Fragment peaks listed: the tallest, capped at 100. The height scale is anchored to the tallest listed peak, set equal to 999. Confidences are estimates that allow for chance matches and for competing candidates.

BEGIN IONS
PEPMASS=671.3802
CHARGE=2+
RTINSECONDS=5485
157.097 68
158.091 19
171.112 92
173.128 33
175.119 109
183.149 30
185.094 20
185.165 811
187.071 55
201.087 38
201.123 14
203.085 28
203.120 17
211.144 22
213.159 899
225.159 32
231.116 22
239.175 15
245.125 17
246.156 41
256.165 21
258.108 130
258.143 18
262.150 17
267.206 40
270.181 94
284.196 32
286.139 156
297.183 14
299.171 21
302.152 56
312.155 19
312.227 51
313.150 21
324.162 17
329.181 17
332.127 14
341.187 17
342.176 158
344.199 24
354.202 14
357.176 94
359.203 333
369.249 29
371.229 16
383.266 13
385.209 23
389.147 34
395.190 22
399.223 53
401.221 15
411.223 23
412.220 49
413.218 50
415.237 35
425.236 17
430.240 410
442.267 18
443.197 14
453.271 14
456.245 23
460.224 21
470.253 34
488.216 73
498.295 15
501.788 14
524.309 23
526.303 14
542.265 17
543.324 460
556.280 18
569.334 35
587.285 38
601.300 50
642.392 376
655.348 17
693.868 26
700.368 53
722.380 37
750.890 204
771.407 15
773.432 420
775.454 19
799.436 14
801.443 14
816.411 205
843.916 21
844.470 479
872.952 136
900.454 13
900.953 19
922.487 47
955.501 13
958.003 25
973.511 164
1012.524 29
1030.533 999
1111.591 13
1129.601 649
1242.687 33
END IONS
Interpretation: VLVGEAMVLAPSR
P(correct): 99%
Competing matches: none found
Modifications: none; Elemental formula: C59H104N16O17S; Theoretical neutral mass: 1340.7486 Da; Precursor error: -2.1 ppm; Backbone bonds with an ion: 12 of 12; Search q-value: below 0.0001; Organism: Ruegeria pomeroyi; Precursor neutral mass: 1340.746 Da; Order taken from the database: none
Peak labels:
| m/z | ion |
|---|---|
| 1030.533 | y10 |
| 213.159 | b2 |
| 185.165 | a2 |
| 1129.601 | y11 |
| 844.470 | y8 |
| 543.324 | y5 |
| 773.432 | y7 |
| 430.240 | y4 |
| 642.392 | y6 |
| 359.203 | y3 |
| 973.511 | y9 |
| 342.176 | y3-NH3 |
| 286.139 | int(VGE) |
| 258.108 | int(GEA) |
| 175.119 | y1 |
| 357.176 | int(VGEA) |
| 270.181 | int(LVG) |
| 157.097 | int(VG) |
| 302.152 | int(AMV) |
| 187.071 | int(GE) |
| 399.223 | int(LVGE) |
| 700.368 | b7 |
| 312.227 | b3 |
| 413.218 | y4-NH3 |
| 201.087 | int(EA) |
| 415.237 | int(AMVL) |
| 569.334 | b6 |
| 389.147 | int(GEAM) |
| 1242.687 | y12 |
| 284.196 | int(VLA) |
| 1012.524 | y10-H2O |
| 369.249 | b4 |
| 203.085 | int(AM) |
| 344.199 | int(MVL) |
| 231.116 | int(MV) |
| 158.091 | y1-NH3 |
| 203.120 | int(MV-CO) |
| 245.125 | y2-NH3 |
| 262.150 | y2 |
| 498.295 | b5 |
| 799.436 | b8 |
| 332.127 | int(EAM) |
| 526.303 | y5-NH3 |
| 955.501 | y9-H2O |
| 1111.591 | y11-H2O |

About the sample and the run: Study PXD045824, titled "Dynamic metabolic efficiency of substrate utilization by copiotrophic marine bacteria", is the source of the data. Species in the dataset: Alteromonas macleodii and Ruegeria pomeroyi DSS-3. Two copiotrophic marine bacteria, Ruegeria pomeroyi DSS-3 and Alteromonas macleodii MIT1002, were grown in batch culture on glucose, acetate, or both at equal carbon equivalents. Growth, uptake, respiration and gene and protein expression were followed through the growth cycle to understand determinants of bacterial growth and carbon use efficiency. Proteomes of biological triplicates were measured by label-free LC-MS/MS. Sample conditions: strain: DSS-3; material: cells; medium: acetate. Cleavage enzyme: trypsin. Instrument used: Orbitrap Fusion.